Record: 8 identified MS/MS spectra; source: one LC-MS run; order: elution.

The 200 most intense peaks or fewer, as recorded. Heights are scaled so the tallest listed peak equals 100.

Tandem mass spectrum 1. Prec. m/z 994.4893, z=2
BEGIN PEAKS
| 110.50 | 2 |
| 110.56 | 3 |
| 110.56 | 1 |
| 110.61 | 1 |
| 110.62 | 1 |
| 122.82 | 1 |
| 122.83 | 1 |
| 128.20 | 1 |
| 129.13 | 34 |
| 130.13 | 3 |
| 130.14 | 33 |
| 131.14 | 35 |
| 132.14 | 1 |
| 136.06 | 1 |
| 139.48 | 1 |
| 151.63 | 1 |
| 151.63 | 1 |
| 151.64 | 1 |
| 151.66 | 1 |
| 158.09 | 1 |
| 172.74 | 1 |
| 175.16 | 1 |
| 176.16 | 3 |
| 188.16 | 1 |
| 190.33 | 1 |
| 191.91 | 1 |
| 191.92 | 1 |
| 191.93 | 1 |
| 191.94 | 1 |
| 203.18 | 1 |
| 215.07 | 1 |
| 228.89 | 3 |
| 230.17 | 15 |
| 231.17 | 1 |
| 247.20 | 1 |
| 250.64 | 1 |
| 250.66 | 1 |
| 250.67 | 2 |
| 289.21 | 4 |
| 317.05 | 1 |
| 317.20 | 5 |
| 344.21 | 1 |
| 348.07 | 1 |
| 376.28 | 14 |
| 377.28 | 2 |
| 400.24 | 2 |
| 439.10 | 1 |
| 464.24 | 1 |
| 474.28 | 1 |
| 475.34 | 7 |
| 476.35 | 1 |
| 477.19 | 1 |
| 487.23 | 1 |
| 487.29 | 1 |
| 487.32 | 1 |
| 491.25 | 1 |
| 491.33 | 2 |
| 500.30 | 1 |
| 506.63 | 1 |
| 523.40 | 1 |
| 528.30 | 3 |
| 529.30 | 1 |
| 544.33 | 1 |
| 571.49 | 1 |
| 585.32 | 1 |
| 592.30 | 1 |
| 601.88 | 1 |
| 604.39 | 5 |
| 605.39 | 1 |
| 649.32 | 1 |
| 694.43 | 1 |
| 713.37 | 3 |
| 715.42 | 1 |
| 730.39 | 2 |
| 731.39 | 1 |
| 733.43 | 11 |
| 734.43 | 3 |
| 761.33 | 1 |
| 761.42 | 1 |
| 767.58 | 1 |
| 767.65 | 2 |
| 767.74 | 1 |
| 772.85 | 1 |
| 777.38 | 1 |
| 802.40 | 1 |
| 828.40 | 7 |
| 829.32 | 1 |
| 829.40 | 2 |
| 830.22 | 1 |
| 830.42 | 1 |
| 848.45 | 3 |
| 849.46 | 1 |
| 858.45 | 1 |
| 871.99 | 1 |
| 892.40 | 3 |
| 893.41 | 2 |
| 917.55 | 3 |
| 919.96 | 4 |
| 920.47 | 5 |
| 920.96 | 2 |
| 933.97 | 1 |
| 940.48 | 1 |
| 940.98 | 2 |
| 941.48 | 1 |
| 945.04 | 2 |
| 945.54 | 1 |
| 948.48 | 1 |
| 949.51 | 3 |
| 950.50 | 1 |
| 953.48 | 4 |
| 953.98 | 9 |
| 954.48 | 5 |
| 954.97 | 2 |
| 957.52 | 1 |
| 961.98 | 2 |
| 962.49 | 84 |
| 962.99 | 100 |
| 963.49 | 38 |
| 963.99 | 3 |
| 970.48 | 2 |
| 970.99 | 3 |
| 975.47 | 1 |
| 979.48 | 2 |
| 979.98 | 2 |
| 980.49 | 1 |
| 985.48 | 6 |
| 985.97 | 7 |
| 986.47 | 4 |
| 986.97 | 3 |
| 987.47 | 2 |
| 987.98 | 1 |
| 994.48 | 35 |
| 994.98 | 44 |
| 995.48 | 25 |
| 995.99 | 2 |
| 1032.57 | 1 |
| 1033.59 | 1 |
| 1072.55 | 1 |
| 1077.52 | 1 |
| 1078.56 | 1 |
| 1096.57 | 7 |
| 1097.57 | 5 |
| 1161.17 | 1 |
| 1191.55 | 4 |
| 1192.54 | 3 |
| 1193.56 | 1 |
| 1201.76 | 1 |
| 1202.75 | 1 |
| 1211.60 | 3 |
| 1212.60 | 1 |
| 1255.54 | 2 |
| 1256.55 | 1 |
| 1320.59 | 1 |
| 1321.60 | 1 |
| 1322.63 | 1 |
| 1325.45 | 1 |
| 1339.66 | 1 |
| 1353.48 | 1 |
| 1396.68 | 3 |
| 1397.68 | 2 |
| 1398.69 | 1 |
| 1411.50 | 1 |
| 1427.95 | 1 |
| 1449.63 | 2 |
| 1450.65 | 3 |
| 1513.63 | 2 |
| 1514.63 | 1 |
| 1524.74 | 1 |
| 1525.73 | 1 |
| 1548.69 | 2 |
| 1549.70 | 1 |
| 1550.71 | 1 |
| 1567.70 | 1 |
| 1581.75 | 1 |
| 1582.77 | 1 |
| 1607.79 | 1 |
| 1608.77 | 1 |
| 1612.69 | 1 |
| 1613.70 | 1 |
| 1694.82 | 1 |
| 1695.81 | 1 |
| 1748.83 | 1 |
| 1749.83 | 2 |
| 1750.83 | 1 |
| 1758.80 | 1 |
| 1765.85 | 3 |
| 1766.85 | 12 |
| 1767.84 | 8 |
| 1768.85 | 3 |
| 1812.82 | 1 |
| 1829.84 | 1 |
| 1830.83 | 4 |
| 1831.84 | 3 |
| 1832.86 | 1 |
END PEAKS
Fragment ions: 962.99 p-CH4SO²⁺ M+1 | 962.49 p-CH4SO²⁺ | 994.98 p²⁺ M+1 | 963.49 p-CH4SO²⁺ M+2 | 131.14 reporter | 994.48 p²⁺ | 129.13 reporter | 130.14 reporter | 995.48 p²⁺ M+2 | 230.17 cleaved tag | 376.28 y1 | 733.43 y4 | 1096.57 y7 | 828.40 b6-CH4SO | 475.34 y2 | 985.97 p-H2O²⁺ M+1 | 985.48 p-H2O²⁺ | 604.39 y3 | 1097.57 y7 M+1 | 317.20 b1 | 986.47 p-H2O²⁺ M+2 | 289.21 a1 | 1191.55 b9-CH4SO | 892.40 b6 | 734.43 y4 M+1 | 986.97 p-H2O²⁺ M+3 | 963.99 p-CH4SO²⁺ M+3 | 1192.54 b9-CH4SO M+1 | 1211.60 y8 | 130.13 reporter | 528.30 b3-CH4SO | 1396.68 y10 | 949.51 y6 | 848.45 y5 | 713.37 b5-CH4SO | 1449.63 b11-CH4SO | 829.40 b6-CH4SO M+1 | 377.28 y1 M+1 | 1255.54 b9 | 893.41 b6 M+1 | 1397.68 y10 M+1 | 1548.69 b12-CH4SO | 400.24 b2-CH4SO | 1513.63 b11 | 1256.55 b9 M+1 | 464.24 b2 | 777.38 b5 | 1549.70 b12-CH4SO M+1 | 605.39 y3 M+1 | 950.50 y6 M+1 | 585.32 b4-CH4SO | 1514.63 b11 M+1 | 476.35 y2 M+1 | 1212.60 y8 M+1 | 1398.69 y10 M+2 | 975.47 b7-CH4SO | 1550.71 b12-CH4SO M+2 | 715.42 y4-H2O | 132.14 reporter M+1 | 592.30 b3 | 849.46 y5 M+1 | 1321.60 b10-CH4SO M+1 | 1524.74 y11 | 1613.70 b12 M+1 | 1612.69 b12 | 1320.59 b10-CH4SO | 1322.63 y9-NH3 | 1525.73 y11 M+1 | 231.17 cleaved tag M+1 | 1078.56 y7-H2O | 649.32 b4 | 529.30 b3-CH4SO M+1 | 1339.66 y9
ID: [+229.1629]-SM[+15.9949]QGQDFTDEEVK[+229.1629] - 0.99

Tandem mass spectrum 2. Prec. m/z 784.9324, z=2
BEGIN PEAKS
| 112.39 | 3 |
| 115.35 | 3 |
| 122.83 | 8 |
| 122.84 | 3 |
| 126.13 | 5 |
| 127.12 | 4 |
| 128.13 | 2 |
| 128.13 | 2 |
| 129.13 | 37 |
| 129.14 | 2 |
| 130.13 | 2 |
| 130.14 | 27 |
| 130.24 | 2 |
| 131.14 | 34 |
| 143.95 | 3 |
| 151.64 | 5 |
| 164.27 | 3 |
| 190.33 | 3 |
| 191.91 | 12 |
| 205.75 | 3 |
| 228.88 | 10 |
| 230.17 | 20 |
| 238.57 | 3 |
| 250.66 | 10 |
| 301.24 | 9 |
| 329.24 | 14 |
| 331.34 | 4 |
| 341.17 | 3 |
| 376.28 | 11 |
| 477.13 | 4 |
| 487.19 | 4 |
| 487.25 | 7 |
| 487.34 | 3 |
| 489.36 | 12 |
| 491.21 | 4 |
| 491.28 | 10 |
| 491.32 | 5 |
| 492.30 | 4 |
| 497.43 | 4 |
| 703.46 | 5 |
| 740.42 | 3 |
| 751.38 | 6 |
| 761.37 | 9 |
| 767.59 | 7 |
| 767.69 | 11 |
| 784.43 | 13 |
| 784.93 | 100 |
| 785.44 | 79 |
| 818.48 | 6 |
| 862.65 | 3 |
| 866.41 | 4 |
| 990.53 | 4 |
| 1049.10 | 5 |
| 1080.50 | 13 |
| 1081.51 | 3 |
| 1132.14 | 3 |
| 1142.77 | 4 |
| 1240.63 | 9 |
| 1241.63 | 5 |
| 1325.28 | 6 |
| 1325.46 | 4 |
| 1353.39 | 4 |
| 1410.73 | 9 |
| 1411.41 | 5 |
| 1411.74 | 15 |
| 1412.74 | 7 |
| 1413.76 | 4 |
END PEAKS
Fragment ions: 784.93 p²⁺ | 785.44 p²⁺ M+1 | 129.13 reporter | 131.14 reporter | 130.14 reporter | 230.17 cleaved tag | 329.24 b1 | 1080.50 b8 | 489.36 y2 | 376.28 y1 | 1240.63 y9 | 301.24 a1 | 487.25 y7-NH3²⁺ | 751.38 b5 | 818.48 y5 | 703.46 y4 | 126.13 reporter | 1241.63 y9 M+1 | 127.12 reporter | 866.41 b6 | 492.30 b2 | 990.53 y7 | 1081.51 b8 M+1 | 128.13 reporter | 130.13 reporter | 129.14 reporter | 128.13 reporter
ID: [+229.1629]-VYSGDDVDIK[+229.1629] - 0.99

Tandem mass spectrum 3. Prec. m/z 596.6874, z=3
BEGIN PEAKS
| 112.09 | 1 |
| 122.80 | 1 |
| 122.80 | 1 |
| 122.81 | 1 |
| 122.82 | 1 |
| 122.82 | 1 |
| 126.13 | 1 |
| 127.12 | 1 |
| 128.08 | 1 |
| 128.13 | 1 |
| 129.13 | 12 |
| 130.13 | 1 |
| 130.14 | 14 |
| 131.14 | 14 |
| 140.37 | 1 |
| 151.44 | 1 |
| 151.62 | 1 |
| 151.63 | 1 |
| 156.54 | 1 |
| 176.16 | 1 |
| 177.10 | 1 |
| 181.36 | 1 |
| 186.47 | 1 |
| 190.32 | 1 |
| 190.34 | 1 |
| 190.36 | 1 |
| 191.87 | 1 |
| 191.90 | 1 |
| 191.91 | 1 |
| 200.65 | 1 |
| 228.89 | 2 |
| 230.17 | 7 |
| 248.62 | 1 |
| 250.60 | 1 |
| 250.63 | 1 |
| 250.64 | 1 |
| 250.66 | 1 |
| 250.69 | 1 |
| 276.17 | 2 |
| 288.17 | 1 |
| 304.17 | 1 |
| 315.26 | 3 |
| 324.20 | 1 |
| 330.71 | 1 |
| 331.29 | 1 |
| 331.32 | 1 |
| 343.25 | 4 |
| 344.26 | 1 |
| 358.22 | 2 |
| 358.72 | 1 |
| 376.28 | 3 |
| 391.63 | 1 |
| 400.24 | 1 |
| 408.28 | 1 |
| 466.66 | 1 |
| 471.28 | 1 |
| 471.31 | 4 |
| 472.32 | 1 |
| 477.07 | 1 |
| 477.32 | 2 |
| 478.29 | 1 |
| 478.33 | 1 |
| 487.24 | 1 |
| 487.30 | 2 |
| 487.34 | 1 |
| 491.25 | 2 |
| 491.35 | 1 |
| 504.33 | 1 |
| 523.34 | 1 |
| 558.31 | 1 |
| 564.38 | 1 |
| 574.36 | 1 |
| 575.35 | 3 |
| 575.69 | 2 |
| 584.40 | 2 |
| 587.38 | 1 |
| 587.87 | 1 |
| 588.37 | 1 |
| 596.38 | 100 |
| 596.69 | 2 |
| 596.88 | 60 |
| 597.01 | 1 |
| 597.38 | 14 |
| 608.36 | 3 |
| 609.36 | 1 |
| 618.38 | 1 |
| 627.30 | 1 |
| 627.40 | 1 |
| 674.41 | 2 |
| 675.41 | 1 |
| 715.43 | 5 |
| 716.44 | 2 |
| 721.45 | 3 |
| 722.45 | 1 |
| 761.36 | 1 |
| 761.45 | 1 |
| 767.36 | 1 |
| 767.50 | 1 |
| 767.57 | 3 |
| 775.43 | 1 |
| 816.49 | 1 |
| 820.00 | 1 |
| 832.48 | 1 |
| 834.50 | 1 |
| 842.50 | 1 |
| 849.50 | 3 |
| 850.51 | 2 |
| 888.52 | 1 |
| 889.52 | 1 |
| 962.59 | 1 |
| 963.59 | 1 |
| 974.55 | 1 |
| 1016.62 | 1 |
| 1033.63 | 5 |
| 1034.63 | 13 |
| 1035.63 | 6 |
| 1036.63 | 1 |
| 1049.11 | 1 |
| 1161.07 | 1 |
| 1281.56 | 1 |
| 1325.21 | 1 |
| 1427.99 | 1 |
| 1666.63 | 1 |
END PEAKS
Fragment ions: 131.14 reporter | 130.14 reporter | 129.13 reporter | 230.17 cleaved tag | 715.43 y4 | 376.28 y1 | 674.41 b4 | 716.44 y4 M+1 | 358.22 y4²⁺ | 596.69 p³⁺ | 487.30 y2-NH3 | 478.29 b2 | 974.55 b7 | 130.13 reporter | 128.13 reporter | 675.41 b4 M+1 | 504.33 y2 | 471.28 y11³⁺ | 618.38 y3 | 358.72 y4²⁺ M+1 | 842.50 b6-H2O | 126.13 reporter | 127.12 reporter
ID: [+229.1629]-FTPVVSNVPNQK[+229.1629] - 0.90

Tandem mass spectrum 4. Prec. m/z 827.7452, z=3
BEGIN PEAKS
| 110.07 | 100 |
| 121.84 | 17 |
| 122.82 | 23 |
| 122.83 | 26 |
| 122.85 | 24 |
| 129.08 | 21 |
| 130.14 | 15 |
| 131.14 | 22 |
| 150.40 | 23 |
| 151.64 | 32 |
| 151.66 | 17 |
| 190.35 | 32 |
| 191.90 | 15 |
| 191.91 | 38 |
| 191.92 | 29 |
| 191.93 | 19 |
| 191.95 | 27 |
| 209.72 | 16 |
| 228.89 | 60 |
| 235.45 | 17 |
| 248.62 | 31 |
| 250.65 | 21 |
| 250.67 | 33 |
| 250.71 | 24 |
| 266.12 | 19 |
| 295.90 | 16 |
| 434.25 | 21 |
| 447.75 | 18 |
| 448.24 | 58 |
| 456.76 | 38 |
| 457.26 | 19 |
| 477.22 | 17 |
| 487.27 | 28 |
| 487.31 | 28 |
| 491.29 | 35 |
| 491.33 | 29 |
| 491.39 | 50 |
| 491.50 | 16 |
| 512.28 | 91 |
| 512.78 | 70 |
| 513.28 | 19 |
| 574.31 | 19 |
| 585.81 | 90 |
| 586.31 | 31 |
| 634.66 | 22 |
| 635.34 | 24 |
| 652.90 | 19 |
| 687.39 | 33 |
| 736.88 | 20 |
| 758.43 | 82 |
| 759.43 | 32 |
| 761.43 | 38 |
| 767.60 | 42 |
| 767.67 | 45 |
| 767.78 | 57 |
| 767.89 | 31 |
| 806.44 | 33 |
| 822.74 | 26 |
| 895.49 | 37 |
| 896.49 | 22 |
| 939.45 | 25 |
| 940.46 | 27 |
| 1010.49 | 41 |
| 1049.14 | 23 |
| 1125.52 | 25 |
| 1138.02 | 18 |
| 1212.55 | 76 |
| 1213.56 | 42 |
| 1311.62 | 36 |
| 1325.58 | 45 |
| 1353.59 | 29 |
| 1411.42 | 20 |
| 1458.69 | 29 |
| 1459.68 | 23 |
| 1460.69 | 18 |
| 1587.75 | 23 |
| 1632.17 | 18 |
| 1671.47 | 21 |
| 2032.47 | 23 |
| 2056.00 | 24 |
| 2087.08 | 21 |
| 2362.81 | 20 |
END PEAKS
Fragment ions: 110.07 immonium H | 512.28 b7²⁺ | 585.81 b8²⁺ | 758.43 b5 | 1212.55 y11 | 512.78 b7²⁺ M+1 | 448.24 b6²⁺ | 1213.56 y11 M+1 | 1010.49 y9 | 895.49 b6 | 1311.62 y12 | 687.39 b4 | 759.43 b5 M+1 | 586.31 b8²⁺ M+1 | 1458.69 y13 | 940.46 y8 M+1 | 1125.52 y10 | 939.45 y8 | 635.34 b9²⁺ | 131.14 reporter | 896.49 b6 M+1 | 574.31 b3 | 513.28 b7²⁺ M+2 | 130.14 reporter
ID: [+229.1629]-TNELAHQFVSDASVSSQEFR - 0.99

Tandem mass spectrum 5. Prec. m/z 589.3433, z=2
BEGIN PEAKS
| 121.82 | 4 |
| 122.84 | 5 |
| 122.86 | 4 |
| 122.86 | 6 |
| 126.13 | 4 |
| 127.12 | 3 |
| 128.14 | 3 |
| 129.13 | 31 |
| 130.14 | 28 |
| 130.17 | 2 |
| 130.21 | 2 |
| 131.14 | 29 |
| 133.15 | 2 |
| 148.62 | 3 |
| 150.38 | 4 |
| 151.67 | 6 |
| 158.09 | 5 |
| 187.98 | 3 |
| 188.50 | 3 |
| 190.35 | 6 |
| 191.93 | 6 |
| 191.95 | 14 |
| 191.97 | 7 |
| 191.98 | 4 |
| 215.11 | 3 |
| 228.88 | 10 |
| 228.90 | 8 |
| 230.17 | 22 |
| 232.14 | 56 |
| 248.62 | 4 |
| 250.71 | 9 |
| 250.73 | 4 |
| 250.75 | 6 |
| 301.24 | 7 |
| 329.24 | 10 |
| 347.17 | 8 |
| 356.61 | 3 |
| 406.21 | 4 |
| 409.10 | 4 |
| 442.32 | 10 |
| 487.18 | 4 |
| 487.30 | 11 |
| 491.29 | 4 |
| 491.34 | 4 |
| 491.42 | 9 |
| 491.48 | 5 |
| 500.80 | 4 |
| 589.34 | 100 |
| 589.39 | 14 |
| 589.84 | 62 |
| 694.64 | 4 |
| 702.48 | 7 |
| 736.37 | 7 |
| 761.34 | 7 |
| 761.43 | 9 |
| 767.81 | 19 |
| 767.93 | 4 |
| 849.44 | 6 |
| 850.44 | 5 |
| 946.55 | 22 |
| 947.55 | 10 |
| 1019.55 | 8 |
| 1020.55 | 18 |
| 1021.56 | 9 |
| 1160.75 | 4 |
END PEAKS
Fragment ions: 589.34 p²⁺ | 589.84 p²⁺ M+1 | 232.14 y2 | 129.13 reporter | 131.14 reporter | 130.14 reporter | 946.55 b6 | 230.17 cleaved tag | 329.24 b1 | 442.32 b2 | 947.55 b6 M+1 | 347.17 y3 | 301.24 a1 | 736.37 y6 | 702.48 b4 | 849.44 y7 | 850.44 y7 M+1 | 158.09 y1-NH3 | 126.13 reporter | 215.11 y2-NH3 | 127.12 reporter | 128.14 reporter
ID: [+229.1629]-VIFLEDGR - 0.99

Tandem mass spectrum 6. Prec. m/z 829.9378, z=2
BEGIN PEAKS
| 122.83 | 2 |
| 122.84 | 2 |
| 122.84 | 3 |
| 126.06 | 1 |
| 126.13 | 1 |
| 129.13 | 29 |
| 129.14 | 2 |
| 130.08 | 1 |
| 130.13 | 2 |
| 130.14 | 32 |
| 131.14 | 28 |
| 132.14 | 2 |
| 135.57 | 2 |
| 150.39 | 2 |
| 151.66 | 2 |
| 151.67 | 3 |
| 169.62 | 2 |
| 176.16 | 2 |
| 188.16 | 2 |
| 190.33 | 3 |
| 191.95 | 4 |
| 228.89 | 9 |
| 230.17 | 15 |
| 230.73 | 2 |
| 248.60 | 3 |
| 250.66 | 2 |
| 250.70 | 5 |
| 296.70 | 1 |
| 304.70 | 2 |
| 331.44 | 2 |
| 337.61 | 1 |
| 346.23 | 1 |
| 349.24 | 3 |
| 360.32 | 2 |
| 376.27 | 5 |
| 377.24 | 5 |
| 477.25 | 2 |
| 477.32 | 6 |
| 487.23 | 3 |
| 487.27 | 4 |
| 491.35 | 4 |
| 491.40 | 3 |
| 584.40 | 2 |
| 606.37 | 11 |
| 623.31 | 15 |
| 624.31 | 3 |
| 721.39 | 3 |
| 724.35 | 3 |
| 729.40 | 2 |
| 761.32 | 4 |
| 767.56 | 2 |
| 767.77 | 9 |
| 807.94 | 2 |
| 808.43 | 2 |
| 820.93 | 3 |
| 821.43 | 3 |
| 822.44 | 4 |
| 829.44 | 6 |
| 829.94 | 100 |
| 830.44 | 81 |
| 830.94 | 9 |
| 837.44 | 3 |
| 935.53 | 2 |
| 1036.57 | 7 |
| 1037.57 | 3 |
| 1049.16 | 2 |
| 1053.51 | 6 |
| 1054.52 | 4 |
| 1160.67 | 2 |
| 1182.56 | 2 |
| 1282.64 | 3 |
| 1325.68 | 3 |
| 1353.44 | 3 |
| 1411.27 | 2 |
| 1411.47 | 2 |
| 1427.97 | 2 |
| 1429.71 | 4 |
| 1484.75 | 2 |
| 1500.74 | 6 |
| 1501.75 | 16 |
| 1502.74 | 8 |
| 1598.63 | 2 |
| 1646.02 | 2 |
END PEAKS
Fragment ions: 829.94 p²⁺ | 830.44 p²⁺ M+1 | 130.14 reporter | 129.13 reporter | 131.14 reporter | 230.17 cleaved tag | 623.31 b3 | 606.37 y3 | 830.94 p²⁺ M+2 | 1036.57 y7 | 1053.51 b7 | 477.32 y2 | 377.24 b1 | 376.27 y1 | 822.44 y5 | 1054.52 b7 M+1 | 837.44 b5 | 820.93 p-H2O²⁺ | 1037.57 y7 M+1 | 724.35 b4 | 624.31 b3 M+1 | 821.43 p-H2O²⁺ M+1 | 721.39 y4 | 1282.64 y9 | 349.24 a1 | 132.14 reporter M+1 | 935.53 y6 | 1182.56 b8 | 130.13 reporter | 129.14 reporter | 126.13 reporter
ID: [+229.1629]-FMDTLTDETK[+229.1629] - 0.99

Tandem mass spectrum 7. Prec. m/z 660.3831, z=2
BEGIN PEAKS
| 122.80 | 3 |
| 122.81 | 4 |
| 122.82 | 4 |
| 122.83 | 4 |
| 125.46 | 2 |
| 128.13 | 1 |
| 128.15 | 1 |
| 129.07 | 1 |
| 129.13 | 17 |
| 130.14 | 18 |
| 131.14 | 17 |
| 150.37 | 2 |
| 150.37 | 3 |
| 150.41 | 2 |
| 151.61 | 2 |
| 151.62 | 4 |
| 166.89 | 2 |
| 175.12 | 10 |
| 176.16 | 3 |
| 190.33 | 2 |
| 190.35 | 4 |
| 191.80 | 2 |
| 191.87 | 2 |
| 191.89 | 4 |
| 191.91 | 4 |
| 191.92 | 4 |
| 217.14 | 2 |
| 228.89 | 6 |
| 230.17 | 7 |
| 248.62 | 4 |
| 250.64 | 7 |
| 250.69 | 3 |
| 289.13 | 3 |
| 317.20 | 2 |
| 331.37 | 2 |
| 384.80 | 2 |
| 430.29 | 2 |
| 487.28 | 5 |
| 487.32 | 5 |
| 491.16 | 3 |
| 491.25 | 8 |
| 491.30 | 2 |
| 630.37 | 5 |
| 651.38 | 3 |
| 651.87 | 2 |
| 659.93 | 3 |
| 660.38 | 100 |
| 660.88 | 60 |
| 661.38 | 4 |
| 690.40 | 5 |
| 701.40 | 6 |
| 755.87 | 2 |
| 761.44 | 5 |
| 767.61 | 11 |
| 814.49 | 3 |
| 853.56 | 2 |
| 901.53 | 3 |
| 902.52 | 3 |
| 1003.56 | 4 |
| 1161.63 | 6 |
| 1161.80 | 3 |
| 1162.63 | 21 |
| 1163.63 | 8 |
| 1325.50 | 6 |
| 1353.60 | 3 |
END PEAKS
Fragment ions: 660.38 p²⁺ | 660.88 p²⁺ M+1 | 130.14 reporter | 131.14 reporter | 129.13 reporter | 175.12 y1 | 230.17 cleaved tag | 701.40 b5 | 690.40 y6 | 630.37 b4 | 661.38 p²⁺ M+2 | 1003.56 y9 | 289.13 y2-NH3 | 901.53 b7 | 814.49 b6 | 651.38 p-H2O²⁺ | 651.87 p-NH3²⁺ | 317.20 b1 | 430.29 b2 | 128.13 reporter
ID: [+229.1629]-SLAEAISLMR - 0.99

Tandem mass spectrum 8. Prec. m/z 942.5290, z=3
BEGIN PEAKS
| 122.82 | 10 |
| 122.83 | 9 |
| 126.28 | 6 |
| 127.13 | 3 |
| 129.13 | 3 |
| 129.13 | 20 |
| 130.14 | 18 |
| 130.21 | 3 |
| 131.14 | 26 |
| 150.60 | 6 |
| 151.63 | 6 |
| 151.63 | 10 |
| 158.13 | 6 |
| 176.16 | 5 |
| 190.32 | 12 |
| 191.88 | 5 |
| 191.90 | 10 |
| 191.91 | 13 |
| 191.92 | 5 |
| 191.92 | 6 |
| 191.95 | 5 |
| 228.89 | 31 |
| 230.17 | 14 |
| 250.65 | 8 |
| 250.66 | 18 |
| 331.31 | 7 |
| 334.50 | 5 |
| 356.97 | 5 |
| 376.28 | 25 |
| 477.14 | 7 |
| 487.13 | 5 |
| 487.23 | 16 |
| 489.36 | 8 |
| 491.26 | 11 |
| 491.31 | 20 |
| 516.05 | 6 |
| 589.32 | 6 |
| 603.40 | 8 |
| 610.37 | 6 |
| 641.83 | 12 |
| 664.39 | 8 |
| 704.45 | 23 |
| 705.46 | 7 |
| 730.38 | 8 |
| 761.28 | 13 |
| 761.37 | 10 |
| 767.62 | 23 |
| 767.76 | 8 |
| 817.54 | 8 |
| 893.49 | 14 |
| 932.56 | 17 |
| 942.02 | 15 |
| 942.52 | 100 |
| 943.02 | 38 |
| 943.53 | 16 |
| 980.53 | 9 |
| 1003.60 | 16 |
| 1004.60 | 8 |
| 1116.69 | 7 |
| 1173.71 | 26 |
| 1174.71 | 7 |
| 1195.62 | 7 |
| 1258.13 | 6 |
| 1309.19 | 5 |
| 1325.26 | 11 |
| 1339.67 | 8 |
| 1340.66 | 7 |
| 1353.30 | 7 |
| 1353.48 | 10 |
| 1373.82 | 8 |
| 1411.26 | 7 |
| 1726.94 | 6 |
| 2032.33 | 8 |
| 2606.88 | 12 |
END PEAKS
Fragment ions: 131.14 reporter | 1173.71 y9 | 376.28 y1 | 704.45 y4 | 129.13 reporter | 130.14 reporter | 932.56 y6 | 1003.60 y7 | 893.49 b6 | 230.17 cleaved tag | 980.53 b7 | 1373.82 y11 | 603.40 y3 | 1004.60 y7 M+1 | 817.54 y5 | 489.36 y2 | 1339.67 b11 | 664.39 b4 | 1116.69 y8 | 1174.71 y9 M+1 | 1340.66 b11 M+1 | 1195.62 b9 | 705.46 y4 M+1 | 129.13 reporter | 127.13 reporter
ID: [+229.1629]-TLGYTQSTNSGLTVGIADITNLK[+229.1629] - 0.99

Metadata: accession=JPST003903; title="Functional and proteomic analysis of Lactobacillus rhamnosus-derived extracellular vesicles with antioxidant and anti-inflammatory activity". The biological source of the sample is Lacticaseibacillus rhamnosus. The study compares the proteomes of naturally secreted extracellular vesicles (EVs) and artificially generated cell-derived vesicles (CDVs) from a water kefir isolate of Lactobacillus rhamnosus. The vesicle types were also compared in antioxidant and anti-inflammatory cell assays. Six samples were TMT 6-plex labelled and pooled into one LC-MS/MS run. Recorded for this sample: strain: BS-Pro-8 (KCTC 15876BP); material: bacterial vesicles (extracellular vesicles and cell-derived vesicles, pooled); method: TMT 6-plex, nano-LC C18, Orbitrap Exploris 480; tmt channels: extracellular vesicles and cell-derived vesicles. The peptides result from digestion with trypsin. The peptide ions were fragmented by HCD.